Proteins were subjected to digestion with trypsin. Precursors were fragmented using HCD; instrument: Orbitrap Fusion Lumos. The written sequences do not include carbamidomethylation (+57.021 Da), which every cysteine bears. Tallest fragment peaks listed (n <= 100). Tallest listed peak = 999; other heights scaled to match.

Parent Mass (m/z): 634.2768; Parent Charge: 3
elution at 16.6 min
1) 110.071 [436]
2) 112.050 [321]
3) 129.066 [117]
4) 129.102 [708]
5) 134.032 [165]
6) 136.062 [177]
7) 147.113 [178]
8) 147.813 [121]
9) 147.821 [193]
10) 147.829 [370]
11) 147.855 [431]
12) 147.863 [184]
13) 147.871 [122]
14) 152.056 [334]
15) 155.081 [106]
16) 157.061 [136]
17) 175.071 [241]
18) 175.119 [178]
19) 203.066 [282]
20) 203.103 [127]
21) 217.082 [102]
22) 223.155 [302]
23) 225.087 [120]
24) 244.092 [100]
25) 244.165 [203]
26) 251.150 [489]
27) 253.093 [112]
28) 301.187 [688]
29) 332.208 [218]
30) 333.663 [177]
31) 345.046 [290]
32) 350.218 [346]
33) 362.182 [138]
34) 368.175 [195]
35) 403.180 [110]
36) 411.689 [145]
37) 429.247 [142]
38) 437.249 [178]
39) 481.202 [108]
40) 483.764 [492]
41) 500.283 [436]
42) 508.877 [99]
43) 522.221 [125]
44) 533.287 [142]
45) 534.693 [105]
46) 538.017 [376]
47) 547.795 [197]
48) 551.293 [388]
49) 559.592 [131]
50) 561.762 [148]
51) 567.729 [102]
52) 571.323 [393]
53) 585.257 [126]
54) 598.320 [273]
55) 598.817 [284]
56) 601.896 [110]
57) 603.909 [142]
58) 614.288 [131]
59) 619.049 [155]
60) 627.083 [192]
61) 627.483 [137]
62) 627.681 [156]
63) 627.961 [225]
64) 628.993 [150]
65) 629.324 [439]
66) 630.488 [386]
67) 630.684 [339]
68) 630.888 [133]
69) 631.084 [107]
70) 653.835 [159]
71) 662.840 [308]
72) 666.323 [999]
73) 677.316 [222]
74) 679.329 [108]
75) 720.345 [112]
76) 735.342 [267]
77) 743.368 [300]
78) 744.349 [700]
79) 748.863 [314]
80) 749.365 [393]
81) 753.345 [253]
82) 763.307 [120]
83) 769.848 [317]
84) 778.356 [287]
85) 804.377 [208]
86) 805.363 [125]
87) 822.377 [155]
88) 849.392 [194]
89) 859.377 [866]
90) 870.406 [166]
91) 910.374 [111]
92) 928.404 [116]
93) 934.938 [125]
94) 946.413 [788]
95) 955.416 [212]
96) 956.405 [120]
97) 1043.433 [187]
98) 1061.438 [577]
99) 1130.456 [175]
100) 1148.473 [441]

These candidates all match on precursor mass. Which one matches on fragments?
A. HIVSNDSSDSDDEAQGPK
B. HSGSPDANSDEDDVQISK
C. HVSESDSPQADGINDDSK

A - HIVSNDSSDSDDEAQGPK. b and y ion matches: 19 for A, 1 for B and 1 for C.

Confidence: secure
Peak assignments: Imm-H = 110.07, y1-H2O = 129.10, y1 = 147.11, internal GP = 155.08, internal SS-H2O = 157.06, internal SS = 175.07, internal DS = 203.07, a2 = 223.16, y2 = 244.17, b2 = 251.15, y3 = 301.19, b3-H2O = 332.21, b6++ = 333.66, b3 = 350.22, b7-H2O++ = 368.18, b8-H2O++ = 411.69, y4 = 429.25, b4 = 437.25, y5 = 500.28, y10-H2O++ = 522.22, b5-H2O = 533.29, b5 = 551.29, y6 = 629.32, b6 = 666.32, b7-H2O = 735.34, y7 = 744.35, b7 = 753.35, b8-H2O = 822.38, y8 = 859.38, y9-H2O = 928.40, y9 = 946.41, b9 = 955.42, y10-H2O = 1043.43, y10 = 1061.44, y11-H2O = 1130.46, y11 = 1148.47